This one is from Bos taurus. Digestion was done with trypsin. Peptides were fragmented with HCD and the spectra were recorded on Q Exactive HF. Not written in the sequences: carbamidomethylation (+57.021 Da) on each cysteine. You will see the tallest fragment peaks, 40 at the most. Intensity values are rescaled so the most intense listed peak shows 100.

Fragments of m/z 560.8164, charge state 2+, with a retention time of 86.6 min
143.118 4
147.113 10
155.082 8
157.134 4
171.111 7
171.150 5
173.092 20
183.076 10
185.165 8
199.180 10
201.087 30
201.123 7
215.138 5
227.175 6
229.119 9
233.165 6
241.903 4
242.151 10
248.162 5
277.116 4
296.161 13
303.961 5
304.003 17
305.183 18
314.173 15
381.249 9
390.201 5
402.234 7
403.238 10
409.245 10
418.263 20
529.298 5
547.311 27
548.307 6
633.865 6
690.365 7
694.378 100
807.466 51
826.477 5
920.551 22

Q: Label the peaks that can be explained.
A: 147.113 -> y1 +K; 248.162 -> y2 +T; 305.183 -> y3 +G; 418.263 -> y4 +L; 547.311 -> y5 +E; 694.378 -> y6 +F; 807.466 -> y7 +L; 920.551 -> y8 +L; 201.087 -> b2 +EA; 314.173 -> b3 +L; 529.298 -> y5-H2O; 183.076 -> b2-H2O; 296.161 -> b3-H2O; 409.245 -> b4-H2O; 173.092 -> a2; 199.180 -> internal LL-CO; 227.175 -> internal LL; 390.201 -> internal LFE

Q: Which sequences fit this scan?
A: {"EALLFELGTK": "99%"}

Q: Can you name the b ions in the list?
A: b2 and b3.

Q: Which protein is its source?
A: Transmembrane ascorbate-dependent reductase CYB561 (CYB561, P10897), residues 182 to 191.